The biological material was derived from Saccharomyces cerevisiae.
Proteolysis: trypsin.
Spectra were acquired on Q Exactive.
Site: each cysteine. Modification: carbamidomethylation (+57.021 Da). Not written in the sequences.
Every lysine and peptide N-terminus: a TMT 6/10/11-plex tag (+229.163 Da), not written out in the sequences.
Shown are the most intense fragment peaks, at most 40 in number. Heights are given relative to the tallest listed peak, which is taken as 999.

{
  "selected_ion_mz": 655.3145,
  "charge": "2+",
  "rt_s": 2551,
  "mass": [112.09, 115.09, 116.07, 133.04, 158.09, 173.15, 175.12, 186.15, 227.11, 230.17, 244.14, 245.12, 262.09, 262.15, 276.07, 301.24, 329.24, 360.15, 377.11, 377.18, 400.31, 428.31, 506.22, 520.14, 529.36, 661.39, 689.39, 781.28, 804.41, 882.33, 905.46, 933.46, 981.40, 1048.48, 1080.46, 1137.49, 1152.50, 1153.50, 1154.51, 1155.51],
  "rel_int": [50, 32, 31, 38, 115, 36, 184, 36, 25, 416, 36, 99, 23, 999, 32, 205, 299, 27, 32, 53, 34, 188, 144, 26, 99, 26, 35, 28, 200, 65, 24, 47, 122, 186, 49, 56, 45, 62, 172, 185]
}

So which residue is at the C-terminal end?
It is arginine (R).

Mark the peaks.
112.09 = immonium R-NH3; 133.04 = immonium C(cam); 158.09 = y(1)-NH3; 175.12 = y(1); 230.17 = intact tag; 244.14 = y(2)-H2O; 245.12 = y(2)-NH3; 262.09 = internal TC; 262.15 = y(2); 276.07 = internal CD; 301.24 = a(1); 329.24 = b(1); 360.15 = y(3)-NH3; 377.11 = internal TCD; 377.18 = y(3); 400.31 = a(2); 428.31 = b(2); 506.22 = y(4); 520.14 = internal CDED; 529.36 = b(3); 661.39 = a(4); 689.39 = b(4); 781.28 = y(6); 804.41 = b(5); 882.33 = y(7); 905.46 = a(6); 933.46 = b(6); 981.40 = y(8); 1048.48 = b(7)

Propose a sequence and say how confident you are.
1. VVTCDEDSR (0.99)